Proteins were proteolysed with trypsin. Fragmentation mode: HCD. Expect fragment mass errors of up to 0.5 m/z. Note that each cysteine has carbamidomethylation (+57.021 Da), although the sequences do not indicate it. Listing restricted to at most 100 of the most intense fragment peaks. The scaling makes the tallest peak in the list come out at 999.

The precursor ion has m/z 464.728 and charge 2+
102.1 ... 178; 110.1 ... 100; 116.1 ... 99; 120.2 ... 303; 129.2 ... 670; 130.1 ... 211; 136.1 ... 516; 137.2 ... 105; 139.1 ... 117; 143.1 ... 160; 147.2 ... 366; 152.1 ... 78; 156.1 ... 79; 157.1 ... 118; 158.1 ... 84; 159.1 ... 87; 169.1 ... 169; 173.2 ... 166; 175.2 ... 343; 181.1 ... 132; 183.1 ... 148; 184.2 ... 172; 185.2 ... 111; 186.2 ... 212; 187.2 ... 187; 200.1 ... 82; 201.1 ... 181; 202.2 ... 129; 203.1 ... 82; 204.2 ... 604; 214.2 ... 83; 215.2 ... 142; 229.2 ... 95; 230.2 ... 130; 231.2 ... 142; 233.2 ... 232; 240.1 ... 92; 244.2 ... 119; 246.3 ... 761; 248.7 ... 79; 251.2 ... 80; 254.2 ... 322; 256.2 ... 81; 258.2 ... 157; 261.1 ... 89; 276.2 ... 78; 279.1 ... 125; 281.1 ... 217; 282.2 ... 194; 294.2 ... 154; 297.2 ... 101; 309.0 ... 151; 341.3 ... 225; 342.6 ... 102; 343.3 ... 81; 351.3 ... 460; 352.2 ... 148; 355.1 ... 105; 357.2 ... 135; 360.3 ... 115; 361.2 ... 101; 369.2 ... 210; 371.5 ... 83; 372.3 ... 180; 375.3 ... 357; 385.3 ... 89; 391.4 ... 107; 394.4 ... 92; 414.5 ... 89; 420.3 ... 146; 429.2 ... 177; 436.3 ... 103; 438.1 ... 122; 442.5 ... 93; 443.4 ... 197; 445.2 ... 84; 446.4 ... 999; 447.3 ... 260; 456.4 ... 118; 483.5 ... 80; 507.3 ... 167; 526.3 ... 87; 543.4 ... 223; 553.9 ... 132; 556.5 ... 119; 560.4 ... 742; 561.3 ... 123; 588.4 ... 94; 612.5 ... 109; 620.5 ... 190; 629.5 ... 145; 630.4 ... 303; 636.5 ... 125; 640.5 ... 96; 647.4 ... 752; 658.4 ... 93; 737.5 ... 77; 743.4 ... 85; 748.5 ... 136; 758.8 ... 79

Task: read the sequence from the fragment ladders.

With a charge of 2+, the precursor at m/z 464.728 amounts to 927.441 Da as a neutral molecule.

Starting from water plus a proton (19.018), the y series reads from the C-terminus:
y1 175.2: +156.2 = R
y2 246.3: +71.1 = A
y3 375.3: +129.0 = E
y4 446.4: +71.1 = A
y5 560.4: +114.0 = N
y6 647.4: +87.0 = S
What remains between the final y ion and the whole peptide (MH+)? 281.0 = a gap of unknown composition

b ions, from the N-terminus, starting at a proton (1.007):
b2 169.1: +168.1 = a gap that fits A + P (order open)
b3 282.2: +113.1 = L/I
b4 369.2: +87.0 = S

Putting the steps together: {168.1}LSNAEAR. This is not a full sequence. Leu and Ile weigh the same, so both are written L.

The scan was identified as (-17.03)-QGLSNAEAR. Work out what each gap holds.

168.1 = (-17.03)-QG (calculated 168.053)
Whole peptide: calculated 927.441 Da, measured 927.441.

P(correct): 99%
Fragment ions: 175.2 y1 | 246.3 y2 | 375.3 y3 | 446.4 y4 | 560.4 y5 | 647.4 y6 | 169.1 b2 | 282.2 b3 | 369.2 b4 | 229.2 y2-NH3 | 357.2 y3-H2O | 152.1 b2-NH3 | 351.3 b4-H2O | 737.5 b8-NH3 | 254.2 a3 | 352.2 b4-H2O 13C | 447.3 y4 13C | 561.3 y5 13C